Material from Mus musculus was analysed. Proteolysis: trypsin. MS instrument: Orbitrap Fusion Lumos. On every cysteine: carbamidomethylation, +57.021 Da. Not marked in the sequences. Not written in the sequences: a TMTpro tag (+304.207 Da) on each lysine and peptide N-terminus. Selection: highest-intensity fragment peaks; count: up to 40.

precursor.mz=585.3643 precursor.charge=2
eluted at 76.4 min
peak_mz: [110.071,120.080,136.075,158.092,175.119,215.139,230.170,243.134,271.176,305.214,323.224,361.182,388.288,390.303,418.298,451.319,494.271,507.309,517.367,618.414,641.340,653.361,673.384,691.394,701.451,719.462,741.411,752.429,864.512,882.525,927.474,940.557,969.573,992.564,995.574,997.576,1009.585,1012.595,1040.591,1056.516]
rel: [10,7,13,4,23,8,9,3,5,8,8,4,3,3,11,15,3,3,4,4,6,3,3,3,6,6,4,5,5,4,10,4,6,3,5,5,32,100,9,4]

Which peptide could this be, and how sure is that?
IVTTYIR (confidence 0.99)

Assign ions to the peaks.
175.119 = y1+, 653.361 = y5+, 752.429 = y6+, 418.298 = b1+, 517.367 = b2+, 618.414 = b3+, 719.462 = b4+, 882.525 = b5+, 158.092 = y1-NH3+, 271.176 = y2-NH3+, 701.451 = b4-H2O+, 864.512 = b5-H2O+, 390.303 = a1+, 136.075 = Y immonium, 305.214 = whole tag

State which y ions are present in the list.
y1, y5 and y6.

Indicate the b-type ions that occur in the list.
b1, b2, b3, b4 and b5.

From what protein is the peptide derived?
Dynamin-2 (Dnm2, P39054), residues 459 to 465.